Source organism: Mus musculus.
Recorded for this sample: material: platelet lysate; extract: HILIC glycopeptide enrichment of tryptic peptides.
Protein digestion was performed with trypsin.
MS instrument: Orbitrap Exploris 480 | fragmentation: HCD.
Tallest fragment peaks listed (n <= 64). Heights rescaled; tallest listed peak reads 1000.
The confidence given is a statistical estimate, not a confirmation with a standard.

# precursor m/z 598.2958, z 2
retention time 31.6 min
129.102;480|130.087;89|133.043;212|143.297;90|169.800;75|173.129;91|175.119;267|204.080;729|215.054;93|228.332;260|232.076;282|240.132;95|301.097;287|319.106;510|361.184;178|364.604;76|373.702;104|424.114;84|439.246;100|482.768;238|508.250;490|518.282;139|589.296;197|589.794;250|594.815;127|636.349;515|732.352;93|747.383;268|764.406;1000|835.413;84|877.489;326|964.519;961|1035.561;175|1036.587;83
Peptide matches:
#1 C[Carbamidomethyl]ASIQKFGER: likely
#2 C[Carbamidomethyl]ASLQKFGER: unlikely
Measured neutral mass: 1194.577 Da
What each peak is for the first candidate:
133.043 a1
175.119 y1
204.080 a2
232.076 b2
301.097 b3-H2O
319.106 b3
361.184 y3
373.702 y6-H2O^2
439.246 y7^2
482.768 y8^2
508.250 y4
518.282 y9^2
589.296 p-H2O^2
589.794 p-NH3^2
636.349 y5
747.383 y6-NH3
764.406 y6
835.413 b7
877.489 y7
964.519 y8
1035.561 y9